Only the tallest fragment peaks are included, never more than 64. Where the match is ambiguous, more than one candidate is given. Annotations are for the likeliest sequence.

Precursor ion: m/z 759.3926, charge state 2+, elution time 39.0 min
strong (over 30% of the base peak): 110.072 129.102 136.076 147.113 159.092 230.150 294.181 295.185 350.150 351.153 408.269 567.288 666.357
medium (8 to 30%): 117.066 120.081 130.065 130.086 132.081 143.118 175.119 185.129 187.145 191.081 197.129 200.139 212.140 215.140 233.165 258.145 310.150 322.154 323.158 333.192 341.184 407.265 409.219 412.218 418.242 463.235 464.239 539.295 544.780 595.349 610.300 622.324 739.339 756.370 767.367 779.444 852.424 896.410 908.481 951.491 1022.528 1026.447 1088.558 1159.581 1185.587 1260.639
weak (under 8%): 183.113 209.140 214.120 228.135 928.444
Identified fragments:
y1 +K: 147.113
y2 +W: 333.192
y4 +NY: 610.300
y5 +E: 739.339
y6 +I: 852.424
y7 +V: 951.491
y8 +H: 1088.558
y8++: 544.780
y9 +A: 1159.581
y10 +T: 1260.639
b2 +[Carbamidomethyl]-SL: 258.145
b5 +TAH: 567.288
b6 +V: 666.357
b7 +I: 779.444
b8 +E: 908.481
b9 +N: 1022.528
b10 +Y: 1185.587
y1-H2O: 129.102
y1-NH3: 130.086
b3-H2O: 341.184
b4-H2O: 412.218
a1: 117.066
a2: 230.150
a5: 539.295
int. LT-CO: 187.145
int. LT-H2O: 197.129
int. LT: 215.140
int. TAH: 310.150
int. YW-CO: 322.154
int. YW: 350.150
int. TAHV: 409.219
H immonium: 110.072
Y immonium: 136.076
W immonium: 159.092
Best candidate: [Carbamidomethyl]-SLTAHVIENYWK - tentative, 55%
Precursor neutral mass: 1516.771 Da

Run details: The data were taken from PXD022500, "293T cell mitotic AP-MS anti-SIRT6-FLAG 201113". Source species: Homo sapiens. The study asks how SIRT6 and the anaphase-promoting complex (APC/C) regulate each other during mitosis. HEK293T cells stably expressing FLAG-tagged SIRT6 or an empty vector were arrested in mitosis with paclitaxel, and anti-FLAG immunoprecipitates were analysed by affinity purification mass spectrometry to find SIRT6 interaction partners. Recorded for this sample: strain: HEK293T; material: cells; treatment: paclitaxel (mitotic arrest); time: mitosis; medium: DMEM with 10% fetal bovine serum; extract: anti-FLAG immunoprecipitation, in-gel digest. Enzyme used for proteolysis: trypsin. Instrument: Q Exactive HF (fragmentation by HCD).